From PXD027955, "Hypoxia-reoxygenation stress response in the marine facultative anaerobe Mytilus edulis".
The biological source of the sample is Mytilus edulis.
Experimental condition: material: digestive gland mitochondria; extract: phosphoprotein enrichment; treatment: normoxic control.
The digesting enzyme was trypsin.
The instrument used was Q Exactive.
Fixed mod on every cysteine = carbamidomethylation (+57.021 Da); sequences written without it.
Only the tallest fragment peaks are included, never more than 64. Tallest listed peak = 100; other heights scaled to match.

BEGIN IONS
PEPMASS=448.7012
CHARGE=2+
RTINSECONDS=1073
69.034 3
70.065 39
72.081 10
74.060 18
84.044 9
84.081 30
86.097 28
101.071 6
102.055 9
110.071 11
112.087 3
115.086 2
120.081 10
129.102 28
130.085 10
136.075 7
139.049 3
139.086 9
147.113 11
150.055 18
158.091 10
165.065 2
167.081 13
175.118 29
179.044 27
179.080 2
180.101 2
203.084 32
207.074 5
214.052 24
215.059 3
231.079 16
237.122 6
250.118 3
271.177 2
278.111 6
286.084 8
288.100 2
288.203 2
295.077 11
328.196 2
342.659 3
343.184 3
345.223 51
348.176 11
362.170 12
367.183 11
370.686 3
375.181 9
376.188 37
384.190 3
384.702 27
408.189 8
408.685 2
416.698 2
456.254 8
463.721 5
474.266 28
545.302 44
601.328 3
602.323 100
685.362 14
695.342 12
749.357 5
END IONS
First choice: M[Oxidation]M[Oxidation]GAEGLR, secure, 99%
Modified residues: oxidation on M1 and oxidation on M2
Elemental formula: C34H61N11O13S2
Theoretical neutral mass: 895.3892 Da
Backbone bonds with an ion: 7 of 7
From protein: Glycine cleavage system P protein (MEDL_18607, A0A8S3R8L1)
Protein positions: 805-812
Taxon: Mytilus edulis
Neutral mass: 895.388 Da
Residues the ladder does not order: none
Assigned peaks: 84.044 -> E-H2O immonium; 86.097 -> L/I immonium; 102.055 -> E immonium; 112.087 -> R-NH3 immonium; 158.091 -> y1-NH3; 175.118 -> y1; 231.079 -> b2-CH4SO; 271.177 -> y2-NH3; 288.100 -> b3-CH4SO; 288.203 -> y2; 295.077 -> b2; 328.196 -> y3-NH3; 343.184 -> y7-CH4SO^2+; 345.223 -> y3; 375.181 -> y7^2+; 416.698 -> parent-CH4SO^2+; 456.254 -> y4-H2O; 474.266 -> y4; 545.302 -> y5; 602.323 -> y6; 685.362 -> y7-CH4SO; 749.357 -> y7